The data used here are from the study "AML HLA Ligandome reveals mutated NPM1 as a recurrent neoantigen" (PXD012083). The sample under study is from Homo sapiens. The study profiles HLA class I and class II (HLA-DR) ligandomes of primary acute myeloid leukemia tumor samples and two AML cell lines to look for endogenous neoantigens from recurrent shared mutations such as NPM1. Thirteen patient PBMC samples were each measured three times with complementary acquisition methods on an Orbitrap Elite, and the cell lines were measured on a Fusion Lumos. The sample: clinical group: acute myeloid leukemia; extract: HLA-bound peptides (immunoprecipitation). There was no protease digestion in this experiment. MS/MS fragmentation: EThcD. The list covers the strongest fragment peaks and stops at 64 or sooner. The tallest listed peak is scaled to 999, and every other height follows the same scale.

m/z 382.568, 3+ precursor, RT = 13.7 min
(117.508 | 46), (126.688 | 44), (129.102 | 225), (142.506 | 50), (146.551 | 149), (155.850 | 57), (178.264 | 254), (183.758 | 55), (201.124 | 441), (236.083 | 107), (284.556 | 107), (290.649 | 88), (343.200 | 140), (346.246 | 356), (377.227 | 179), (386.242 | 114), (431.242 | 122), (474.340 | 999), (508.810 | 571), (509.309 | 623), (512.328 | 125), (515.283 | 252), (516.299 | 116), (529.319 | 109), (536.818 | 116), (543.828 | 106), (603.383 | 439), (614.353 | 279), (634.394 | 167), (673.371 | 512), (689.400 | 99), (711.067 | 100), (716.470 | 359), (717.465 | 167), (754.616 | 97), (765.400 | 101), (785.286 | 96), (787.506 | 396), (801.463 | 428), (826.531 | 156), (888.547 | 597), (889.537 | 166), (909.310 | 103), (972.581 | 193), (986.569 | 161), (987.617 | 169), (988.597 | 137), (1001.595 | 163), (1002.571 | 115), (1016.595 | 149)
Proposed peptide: KLSKEIATQK, probability 0.99
PTMs: none; Monoisotopic mass: 1144.6816 Da; Share of listed intensity explained: 59%; Bond coverage: 8 of 9; Protein match: Utrophin (UTRN, P46939); Species: Homo sapiens
Fragment ions: y9^2 (509.31); z4 (431.24); z6 (673.37); z7 (801.46); c3 (346.25); c4 (474.34); c5 (603.38); c6 (716.47); c7 (787.51); c8 (888.55); c9 (1016.60); c9^2 (508.81); y1-H2O (129.10); b7-NH3^2 (377.23); int(LS) (201.12)